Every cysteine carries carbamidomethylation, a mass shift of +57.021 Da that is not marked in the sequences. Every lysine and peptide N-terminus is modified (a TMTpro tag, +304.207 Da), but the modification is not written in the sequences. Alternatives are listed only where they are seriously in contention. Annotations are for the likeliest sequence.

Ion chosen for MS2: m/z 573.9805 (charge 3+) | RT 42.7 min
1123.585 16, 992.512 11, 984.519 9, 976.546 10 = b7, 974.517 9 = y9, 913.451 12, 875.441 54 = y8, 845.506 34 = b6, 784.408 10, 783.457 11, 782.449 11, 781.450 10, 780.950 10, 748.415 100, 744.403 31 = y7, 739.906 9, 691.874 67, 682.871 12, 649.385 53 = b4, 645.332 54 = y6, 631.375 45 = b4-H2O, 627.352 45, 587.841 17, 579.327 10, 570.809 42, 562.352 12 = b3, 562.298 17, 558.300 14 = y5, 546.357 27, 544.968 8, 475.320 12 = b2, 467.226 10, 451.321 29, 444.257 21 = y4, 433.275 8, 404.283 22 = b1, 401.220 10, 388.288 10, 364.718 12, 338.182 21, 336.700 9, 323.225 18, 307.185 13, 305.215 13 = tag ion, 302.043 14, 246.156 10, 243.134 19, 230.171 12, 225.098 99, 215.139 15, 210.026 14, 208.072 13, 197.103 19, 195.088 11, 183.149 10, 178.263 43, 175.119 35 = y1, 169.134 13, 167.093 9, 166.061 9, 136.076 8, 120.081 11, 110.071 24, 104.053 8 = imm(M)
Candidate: VASSPVMVSNPATR (0.90)
PTMs: only the fixed ones
Elemental formula: C67[13C]7H127N19[15N]2O23S
Monoisotopic mass: 1718.9310 Da
Error: -6.6 ppm
Matched intensity: 31%
From protein: Host cell factor 1 (Hcfc1, Q61191)
Precursor neutral mass: 1718.920 Da
Stretches of unproven order: P11-T13

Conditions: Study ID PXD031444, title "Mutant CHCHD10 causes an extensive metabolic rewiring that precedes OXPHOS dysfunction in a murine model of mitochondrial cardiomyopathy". Source organism: Mus musculus. Sample details: material: heart. The peptides come from proteins digested with trypsin. Note that the data were acquired on Orbitrap Fusion Lumos with HCD fragmentation.